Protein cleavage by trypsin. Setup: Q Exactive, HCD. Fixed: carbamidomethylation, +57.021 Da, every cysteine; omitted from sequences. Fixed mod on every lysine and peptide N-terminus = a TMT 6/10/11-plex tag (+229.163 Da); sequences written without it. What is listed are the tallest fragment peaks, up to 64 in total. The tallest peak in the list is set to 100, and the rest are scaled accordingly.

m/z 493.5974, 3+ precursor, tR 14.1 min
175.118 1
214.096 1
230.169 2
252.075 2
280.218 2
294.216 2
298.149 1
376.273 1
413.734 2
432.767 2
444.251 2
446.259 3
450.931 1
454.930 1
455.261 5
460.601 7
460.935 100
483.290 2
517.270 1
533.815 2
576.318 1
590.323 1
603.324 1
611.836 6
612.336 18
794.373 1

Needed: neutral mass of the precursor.
1477.770 Da, obtained as 3 × (m/z − 1.00728).

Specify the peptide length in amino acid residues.
Residue count: 8.

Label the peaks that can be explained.
parent-H3PO4+++ 460.935
intact tag 230.169
b4++ 483.290
b3++ 432.767
b1++ 294.216
b5++ 533.815
y7-H3PO4 794.373
y1 175.118
y5-H3PO4 517.270

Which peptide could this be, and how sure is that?
KYNTTAS(ph)R
Conf.: probable
Alternatives: KYNTT(ph)ASR - unlikely
The doubt is over which residue is modified.

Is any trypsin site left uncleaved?
1 in total, after K1.

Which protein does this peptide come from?
Stage 0 sporulation protein A homolog (spo0A, P58253), residues 218 to 225.

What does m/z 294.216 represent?
The peak at m/z 294.216 is assigned to b1++, which represents the first residue (K), charge 2+.